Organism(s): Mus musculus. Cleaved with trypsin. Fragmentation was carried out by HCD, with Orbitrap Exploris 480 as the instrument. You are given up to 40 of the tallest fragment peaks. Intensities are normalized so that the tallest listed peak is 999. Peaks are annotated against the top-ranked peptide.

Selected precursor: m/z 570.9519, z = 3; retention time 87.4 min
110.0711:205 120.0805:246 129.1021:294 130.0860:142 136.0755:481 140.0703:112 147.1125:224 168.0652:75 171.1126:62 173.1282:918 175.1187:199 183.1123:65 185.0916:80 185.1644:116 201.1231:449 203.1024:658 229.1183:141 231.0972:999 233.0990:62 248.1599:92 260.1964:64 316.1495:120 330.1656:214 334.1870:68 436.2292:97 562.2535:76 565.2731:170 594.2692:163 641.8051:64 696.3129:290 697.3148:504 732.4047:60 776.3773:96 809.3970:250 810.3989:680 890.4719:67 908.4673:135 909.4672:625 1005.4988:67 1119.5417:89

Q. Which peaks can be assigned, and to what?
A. 147.1125 = y1 | 248.1599 = y2 | 732.4047 = y6 | 890.4719 = y8 | 1005.4988 = y9 | 1119.5417 = y10 | 641.8051 = y11^2+ | 201.1231 = b2 | 316.1495 = b3 | 129.1021 = y1-H2O | 130.0860 = y1-NH3 | 183.1123 = b2-H2O | 173.1282 = a2 | 565.2731 = precursor-NH3^3+ | 110.0711 = immonium H | 136.0755 = immonium Y

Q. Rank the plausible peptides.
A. SLDLYNDSAHYALTK - 99%

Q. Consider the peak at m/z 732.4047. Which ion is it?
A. Ion: y6. m/z: 732.4047. Corresponds to the last 6 residues (HYALTK), charge 1+.

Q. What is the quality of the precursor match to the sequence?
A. The theoretical m/z is 570.9493, which gives an error of +4.6 ppm.